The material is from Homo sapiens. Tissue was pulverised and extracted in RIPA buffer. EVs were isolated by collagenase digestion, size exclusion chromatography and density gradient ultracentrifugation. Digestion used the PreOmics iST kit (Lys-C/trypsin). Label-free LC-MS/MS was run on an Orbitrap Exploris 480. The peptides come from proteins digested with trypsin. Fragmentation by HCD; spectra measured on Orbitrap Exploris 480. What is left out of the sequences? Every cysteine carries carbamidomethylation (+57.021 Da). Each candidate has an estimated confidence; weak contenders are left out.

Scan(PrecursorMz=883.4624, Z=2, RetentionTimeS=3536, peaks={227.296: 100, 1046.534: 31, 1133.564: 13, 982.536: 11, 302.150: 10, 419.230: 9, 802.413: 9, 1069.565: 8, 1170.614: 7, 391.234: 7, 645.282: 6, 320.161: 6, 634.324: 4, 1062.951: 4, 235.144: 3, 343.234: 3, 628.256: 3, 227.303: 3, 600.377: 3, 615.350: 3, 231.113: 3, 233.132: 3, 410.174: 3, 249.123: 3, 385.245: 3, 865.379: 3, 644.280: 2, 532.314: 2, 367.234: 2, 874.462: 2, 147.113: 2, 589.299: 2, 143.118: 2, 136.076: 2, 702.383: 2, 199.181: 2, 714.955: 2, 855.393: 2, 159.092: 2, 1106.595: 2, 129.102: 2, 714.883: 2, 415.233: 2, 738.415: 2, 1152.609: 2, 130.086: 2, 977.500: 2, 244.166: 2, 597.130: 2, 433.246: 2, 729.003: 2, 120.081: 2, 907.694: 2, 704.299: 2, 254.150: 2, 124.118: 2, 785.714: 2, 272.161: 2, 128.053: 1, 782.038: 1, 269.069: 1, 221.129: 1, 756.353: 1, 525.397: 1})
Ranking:
* FTAVLTSPFPASGM(+15.99)PVK 0.98
Mods: oxidation on M14
Monoisotopic mass: 1764.9120 Da
Precursor error: -1.0 ppm
Explained intensity: 46%
Bond coverage: 10 of 16
Termini: one end was not made by the enzyme
Order not fixed by the main ion series: F1-T2, P8-F9, P10-A11, S12-M14, P15-V16
Fragment matches: y1 (147.11); y3 (343.23); y6 (634.32); y8 (802.41); y10 (1046.53); y11 (1133.56); b2 (249.12); b3 (320.16); b4 (419.23); b5 (532.31); y1-18 (129.10); y1-17 (130.09); y8-64 (738.42); y10-64 (982.54); y11-64 (1069.57); y12-64 (1170.61); y14-18^2+ (714.88); b2-18 (231.11); b3-18 (302.15); b6-18 (615.35); b7-18 (702.38); a2 (221.13); a4 (391.23); parent-18^2+ (874.46); int. TAV-18 (254.15); int. TAV (272.16); int. TAVL (385.25); immonium F (120.08)